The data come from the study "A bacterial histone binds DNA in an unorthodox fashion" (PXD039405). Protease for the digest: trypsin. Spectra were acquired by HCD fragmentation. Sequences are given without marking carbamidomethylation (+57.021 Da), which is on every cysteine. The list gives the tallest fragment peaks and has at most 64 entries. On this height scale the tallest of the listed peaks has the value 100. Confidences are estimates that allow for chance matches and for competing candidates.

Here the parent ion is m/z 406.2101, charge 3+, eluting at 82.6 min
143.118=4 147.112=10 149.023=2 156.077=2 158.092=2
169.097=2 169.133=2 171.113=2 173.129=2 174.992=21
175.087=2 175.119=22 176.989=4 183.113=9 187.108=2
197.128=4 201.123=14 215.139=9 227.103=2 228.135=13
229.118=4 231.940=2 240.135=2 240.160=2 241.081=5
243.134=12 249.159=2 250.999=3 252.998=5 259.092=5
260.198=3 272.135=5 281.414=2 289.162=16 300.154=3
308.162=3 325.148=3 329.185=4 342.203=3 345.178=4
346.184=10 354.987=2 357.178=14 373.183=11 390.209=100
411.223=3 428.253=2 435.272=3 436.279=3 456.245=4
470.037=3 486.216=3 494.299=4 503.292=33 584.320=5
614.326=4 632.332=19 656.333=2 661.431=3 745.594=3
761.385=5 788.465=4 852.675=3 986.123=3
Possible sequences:
1. GGLEVEEITNR (99%)
Elemental formula: C50H85N15O20; Theoretical neutral mass: 1215.6095 Da; Share of listed intensity explained: 69%; Bonds covered: 8 of 10; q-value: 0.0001; From protein: Phenylalanine--tRNA ligase beta subunit (pheT, Q6MMJ1); Location: 31-41; Organism: Bdellovibrio bacteriovorus; Neutral mass: 1215.608 Da
Labelled peaks: y1 at 175.119, y2 at 289.162, y3 at 390.209, y4 at 503.292, y5 at 632.332, y6 at 761.385, b3 at 228.135, b4 at 357.178, b5 at 456.245, y1-NH3 at 158.092, y2-NH3 at 272.135, y3-NH3 at 373.183, y5-H2O at 614.326, y5-NH3^2 at 308.162, a4 at 329.185, a5 at 428.253, internal GL-CO at 143.118, internal GL at 171.113, internal IT-H2O at 197.128, internal EV-CO at 201.123, internal IT at 215.139, internal EV at 229.118, internal EE-H2O at 241.081, internal LE at 243.134, internal EE at 259.092, internal GLE at 300.154, internal LEV at 342.203